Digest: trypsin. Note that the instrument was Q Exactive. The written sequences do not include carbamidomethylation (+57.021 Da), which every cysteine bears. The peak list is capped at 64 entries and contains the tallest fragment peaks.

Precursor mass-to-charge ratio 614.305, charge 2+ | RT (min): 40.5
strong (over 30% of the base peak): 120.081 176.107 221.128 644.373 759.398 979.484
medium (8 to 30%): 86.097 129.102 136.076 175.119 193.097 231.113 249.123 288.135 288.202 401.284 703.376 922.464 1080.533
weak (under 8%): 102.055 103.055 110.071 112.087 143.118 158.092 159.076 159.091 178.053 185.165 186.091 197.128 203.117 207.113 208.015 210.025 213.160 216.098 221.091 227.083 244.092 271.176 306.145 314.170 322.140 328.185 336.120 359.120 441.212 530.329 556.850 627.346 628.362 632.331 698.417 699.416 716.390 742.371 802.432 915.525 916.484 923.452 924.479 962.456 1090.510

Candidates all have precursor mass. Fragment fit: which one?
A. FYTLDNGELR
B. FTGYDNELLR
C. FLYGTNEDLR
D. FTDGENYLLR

Final answer: B, FTGYDNELLR. Matched b and y ions stand at 3 for A, 11 for B, 3 for C and 6 for D.

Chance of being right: 99%
Interpreted peaks:
* 175.119 = y1
* 288.202 = y2
* 401.284 = y3
* 530.329 = y4
* 644.373 = y5
* 759.398 = y6
* 922.464 = y7
* 979.484 = y8
* 1080.533 = y9
* 249.123 = b2
* 306.145 = b3
* 158.092 = y1-NH3
* 271.176 = y2-NH3
* 627.346 = y5-NH3
* 742.371 = y6-NH3
* 962.456 = y8-NH3
* 231.113 = b2-H2O
* 288.135 = b3-H2O
* 221.128 = a2
* 159.076 = internal-TG
* 193.097 = internal-GY-CO
* 216.098 = internal-NE-CO
* 221.091 = internal-GY
* 244.092 = internal-NE
* 322.140 = internal-TGY
* 336.120 = internal-GYD
* 359.120 = internal-DNE
* 86.097 = immonium L/I
* 102.055 = immonium E
* 112.087 = immonium R-NH3
* 120.081 = immonium F
* 136.076 = immonium Y
Probable co-eluting peptide: VDVLVATDVAAR/2 at m/z 614.85, with b3 314.170, y6 632.331, y7 703.376, y9 915.525